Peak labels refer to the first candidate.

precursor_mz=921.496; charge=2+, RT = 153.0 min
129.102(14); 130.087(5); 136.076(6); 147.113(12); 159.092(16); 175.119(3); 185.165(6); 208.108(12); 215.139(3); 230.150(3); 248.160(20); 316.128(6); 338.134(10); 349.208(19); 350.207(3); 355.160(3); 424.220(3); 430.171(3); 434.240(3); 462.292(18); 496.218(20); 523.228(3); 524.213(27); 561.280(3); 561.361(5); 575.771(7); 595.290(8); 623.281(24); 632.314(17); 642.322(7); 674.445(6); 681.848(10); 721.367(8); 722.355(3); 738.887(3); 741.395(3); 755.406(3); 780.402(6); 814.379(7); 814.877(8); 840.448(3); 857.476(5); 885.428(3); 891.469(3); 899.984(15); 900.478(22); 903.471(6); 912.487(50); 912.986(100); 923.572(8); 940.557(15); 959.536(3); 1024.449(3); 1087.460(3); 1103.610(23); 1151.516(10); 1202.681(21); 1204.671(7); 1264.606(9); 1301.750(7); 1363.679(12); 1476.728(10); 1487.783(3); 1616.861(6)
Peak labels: 147.113 [y1 +K], 248.160 [y2 +T], 349.208 [y3 +T], 462.292 [y4 +L], 561.361 [y5 +V], 674.445 [y6 +L], 940.557 [y8 +HE], 1103.610 [y9 +Y], 1202.681 [y10 +V], 1301.750 [y11 +V], 1616.861 [y13 +EW], 355.160 [b3 +QPE], 129.102 [y1-H2O], 130.087 [y1-NH3], 230.150 [y2-H2O], 208.108 [b2-H2O], 338.134 [b3-NH3], 523.228 [b4-H2O], 524.213 [b4-NH3], 623.281 [b5-NH3], 721.367 [b6-H2O], 722.355 [b6-NH3], 1151.516 [b9-NH3], 575.771 [b9-H2O^2+], 1264.606 [b10-NH3], 632.314 [b10-H2O^2+], 1363.679 [b11-NH3], 681.848 [b11-H2O^2+], 738.887 [b12-NH3^2+], 912.487 [precursor-H2O^2+], 912.986 [precursor-NH3^2+], 215.139 [int. LT], 316.128 [int. EW], 430.171 [int. YHE], 136.076 [imm. Y], 159.092 [imm. W]
Shortlist: {"QPEWVVYHELVLTTK": 0.99}
Modified residues: none | Formula: C87H132N20O24 | Calculated mass: 1840.9723 Da | Bond coverage: 12 of 14 | Protein's organism: Homo sapiens | Precursor neutral mass: 1840.977 Da | Stretches of unproven order: Q1-P2, H8-E9

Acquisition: This one is from Homo sapiens. Sample conditions: strain: LoVo. The digest was prepared with trypsin. Spectra were acquired by HCD fragmentation.